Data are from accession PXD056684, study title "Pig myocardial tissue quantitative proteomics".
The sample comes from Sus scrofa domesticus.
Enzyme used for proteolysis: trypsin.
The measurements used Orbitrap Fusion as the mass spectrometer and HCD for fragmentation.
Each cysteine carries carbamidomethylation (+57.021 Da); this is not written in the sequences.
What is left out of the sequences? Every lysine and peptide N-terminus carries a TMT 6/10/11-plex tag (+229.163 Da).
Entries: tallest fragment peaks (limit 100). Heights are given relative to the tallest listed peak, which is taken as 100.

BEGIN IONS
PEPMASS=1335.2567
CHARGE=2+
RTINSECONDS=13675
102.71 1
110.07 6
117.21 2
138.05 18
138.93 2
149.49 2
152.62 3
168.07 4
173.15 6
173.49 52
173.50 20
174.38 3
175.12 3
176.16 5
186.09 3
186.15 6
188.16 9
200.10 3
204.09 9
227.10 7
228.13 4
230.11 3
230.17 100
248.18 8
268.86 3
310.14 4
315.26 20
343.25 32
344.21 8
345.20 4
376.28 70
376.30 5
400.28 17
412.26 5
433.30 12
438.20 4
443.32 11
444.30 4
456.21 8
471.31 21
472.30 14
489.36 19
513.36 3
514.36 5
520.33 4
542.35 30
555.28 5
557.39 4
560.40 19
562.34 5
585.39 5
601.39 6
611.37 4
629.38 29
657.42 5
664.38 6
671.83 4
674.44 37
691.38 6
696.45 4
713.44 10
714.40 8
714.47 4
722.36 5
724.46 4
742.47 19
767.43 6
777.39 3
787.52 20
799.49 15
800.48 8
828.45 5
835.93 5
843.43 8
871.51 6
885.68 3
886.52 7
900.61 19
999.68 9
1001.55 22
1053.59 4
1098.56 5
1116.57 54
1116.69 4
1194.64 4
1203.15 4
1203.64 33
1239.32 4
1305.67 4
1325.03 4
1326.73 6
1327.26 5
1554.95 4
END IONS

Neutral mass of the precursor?
2668.499 Da, where the mass equals 2 times (m/z − 1.00728).

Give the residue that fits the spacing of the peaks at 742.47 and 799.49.
The spacing comes out at 57.02. That corresponds to glycine (G), residue mass 57.02.

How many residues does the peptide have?
Residue count: 22.

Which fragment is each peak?
mz,ion
230.17,tag ion
376.28,y1
1116.57,b10
674.44,y4
343.25,b1
542.35,b4
629.38,b5
1001.55,b9
471.31,b3
315.26,a1
787.52,y5
900.61,y6
489.36,y2
560.40,y3
742.47,b6
400.28,b2
799.49,b7
443.32,a3
999.68,y7
456.21,int. PETQ
886.52,b8
227.10,int. PE
601.39,a5
514.36,a4
555.28,int. PETQV
1098.56,b10-H2O
657.42,y4-NH3
412.26,int. LINA
724.46,b6-H2O
228.13,int. QV
714.47,a6
611.37,b5-H2O
230.11,int. TQ
186.09,int. NA
200.10,int. GAA

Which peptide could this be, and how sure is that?
LGAASLGSDDPETQVVLINAIK
Assignment confidence: firm, 99%
Probably co-isolated: LELQSALEEAEASLEHEEGK, charge 2, m/z 1335.70; its peaks: y2 433.30, b2 472.30, y3 562.34, y4 691.38, b4 713.44, y5 828.45, b6 871.51